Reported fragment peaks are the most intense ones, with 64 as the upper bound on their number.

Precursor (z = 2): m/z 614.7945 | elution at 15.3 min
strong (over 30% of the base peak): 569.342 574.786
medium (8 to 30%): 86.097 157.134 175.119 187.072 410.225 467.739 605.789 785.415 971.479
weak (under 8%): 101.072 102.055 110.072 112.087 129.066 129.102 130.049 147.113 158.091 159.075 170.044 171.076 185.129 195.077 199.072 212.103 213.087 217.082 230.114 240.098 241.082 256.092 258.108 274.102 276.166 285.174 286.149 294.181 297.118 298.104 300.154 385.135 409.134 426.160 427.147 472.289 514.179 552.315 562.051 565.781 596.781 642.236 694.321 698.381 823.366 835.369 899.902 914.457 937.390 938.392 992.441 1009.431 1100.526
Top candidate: QEGESEPPVTR (0.99)
Mods: none
Chemical formula: C50H81N15O21
Explained intensity: 42%
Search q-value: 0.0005
Taxon: Homo sapiens
Explained peaks:
mz,ion
175.12,y1
276.17,y2
472.29,y4
569.34,y5
285.17,y5^2
698.38,y6
785.42,y7
914.46,y8
971.48,y9
1100.53,y10
258.11,b2
158.09,y1-NH3
552.32,y5-NH3
240.10,b2-H2O
241.08,b2-NH3
297.12,b3-H2O
298.10,b3-NH3
426.16,b4-H2O
427.15,b4-NH3
514.18,b5-NH3
642.24,b6-H2O
101.07,a1
230.11,a2
605.79,p-H2O^2
256.09,int(GES-H2O)
274.10,int(GES)
294.18,int(PPV)
102.06,imm. E
112.09,imm. R-NH3

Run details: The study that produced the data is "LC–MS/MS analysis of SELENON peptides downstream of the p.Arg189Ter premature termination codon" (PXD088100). In terms of species, the sample is from Homo sapiens. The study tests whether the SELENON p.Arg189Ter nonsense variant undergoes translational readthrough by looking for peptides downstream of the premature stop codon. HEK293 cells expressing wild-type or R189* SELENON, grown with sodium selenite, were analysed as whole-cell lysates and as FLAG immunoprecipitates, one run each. Experimental condition: strain: HEK293; material: cultured cells; genotype: expressing wild-type SELENON (FLAG-tagged); treatment: sodium selenite; dose: 1 µM; extract: FLAG immunoprecipitation, gel-separated. Digestion enzyme: trypsin. The measurements used Q Exactive as the mass spectrometer and HCD for fragmentation.